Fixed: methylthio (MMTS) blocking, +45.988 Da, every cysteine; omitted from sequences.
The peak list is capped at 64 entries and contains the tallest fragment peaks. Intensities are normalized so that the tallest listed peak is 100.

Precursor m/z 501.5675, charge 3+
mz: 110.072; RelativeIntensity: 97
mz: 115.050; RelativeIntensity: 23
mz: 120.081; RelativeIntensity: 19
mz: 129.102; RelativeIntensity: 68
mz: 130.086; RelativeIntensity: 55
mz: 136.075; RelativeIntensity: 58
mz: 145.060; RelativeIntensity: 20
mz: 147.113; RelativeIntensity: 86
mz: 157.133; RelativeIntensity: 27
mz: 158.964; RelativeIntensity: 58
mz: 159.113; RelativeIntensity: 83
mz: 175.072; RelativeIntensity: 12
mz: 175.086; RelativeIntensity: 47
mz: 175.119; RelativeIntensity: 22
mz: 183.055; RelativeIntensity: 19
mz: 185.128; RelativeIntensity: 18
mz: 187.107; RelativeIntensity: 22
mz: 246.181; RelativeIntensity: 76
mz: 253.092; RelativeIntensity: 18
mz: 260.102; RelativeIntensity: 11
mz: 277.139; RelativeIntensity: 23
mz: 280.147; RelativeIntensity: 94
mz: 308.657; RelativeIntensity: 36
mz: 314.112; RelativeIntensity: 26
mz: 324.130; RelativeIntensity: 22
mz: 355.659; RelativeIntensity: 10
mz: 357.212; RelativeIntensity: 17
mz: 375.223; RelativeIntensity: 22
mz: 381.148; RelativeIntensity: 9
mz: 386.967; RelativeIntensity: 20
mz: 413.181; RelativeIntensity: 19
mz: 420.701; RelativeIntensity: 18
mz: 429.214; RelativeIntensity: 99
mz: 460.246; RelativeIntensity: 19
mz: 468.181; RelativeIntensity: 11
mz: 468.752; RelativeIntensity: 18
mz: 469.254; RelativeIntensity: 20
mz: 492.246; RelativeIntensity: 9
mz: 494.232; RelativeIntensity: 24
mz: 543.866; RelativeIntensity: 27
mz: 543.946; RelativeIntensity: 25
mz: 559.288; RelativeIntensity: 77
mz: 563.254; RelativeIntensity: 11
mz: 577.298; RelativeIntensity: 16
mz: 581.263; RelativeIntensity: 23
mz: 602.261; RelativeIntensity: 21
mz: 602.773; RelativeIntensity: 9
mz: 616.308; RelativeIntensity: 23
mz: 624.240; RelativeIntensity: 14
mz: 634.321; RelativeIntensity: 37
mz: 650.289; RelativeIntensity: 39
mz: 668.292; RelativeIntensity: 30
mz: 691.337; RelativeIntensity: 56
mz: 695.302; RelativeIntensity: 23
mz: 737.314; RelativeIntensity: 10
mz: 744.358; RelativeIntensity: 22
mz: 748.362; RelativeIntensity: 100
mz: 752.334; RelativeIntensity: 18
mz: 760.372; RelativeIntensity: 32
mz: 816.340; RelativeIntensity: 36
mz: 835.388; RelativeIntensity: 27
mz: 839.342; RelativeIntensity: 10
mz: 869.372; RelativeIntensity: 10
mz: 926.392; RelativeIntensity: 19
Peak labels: 110.072 (imm. H), 115.050 (int. GG), 129.102 (y1-H2O), 130.086 (y1-NH3), 145.060 (int. GS), 147.113 (y1), 157.133 (a2), 175.072 (int. SS), 185.128 (b2), 246.181 (y2), 253.092 (int. DH), 260.102 (int. GW(ox)), 280.147 (y4-H2O++), 308.657 (y5-H2O++), 324.130 (int. ADH), 357.212 (y3-H2O), 375.223 (y3), 381.148 (int. ADHG), 494.232 (b5), 559.288 (y4-H2O), 563.254 (b6-H2O), 577.298 (y4), 581.263 (b6), 616.308 (y5-H2O), 634.321 (y5), 650.289 (b7-H2O), 668.292 (b7), 691.337 (y6), 695.302 (y14++), 737.314 (b8-H2O), 748.362 (y7), 835.388 (y8), 869.372 (b10), 926.392 (b11)
Putative peptide: LADHGSSSGGGW(ox)EVK (0.90)
PTMs: oxidation on W12; Theoretical neutral mass: 1501.6797 Da; Precursor mass error: +0.6 ppm; Bonds covered: 12 of 14; Protein match: Isoform 5 of RNA-binding protein 10 (RBM10, P98175-5); Measured neutral mass: 1501.681 Da; Stretches of unproven order: D3-G5

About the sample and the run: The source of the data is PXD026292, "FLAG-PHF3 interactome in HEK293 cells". The sample comes from Homo sapiens. Digestion of the proteins employed trypsin. The peptide ions were fragmented by HCD; the mass spectrometer was Q Exactive.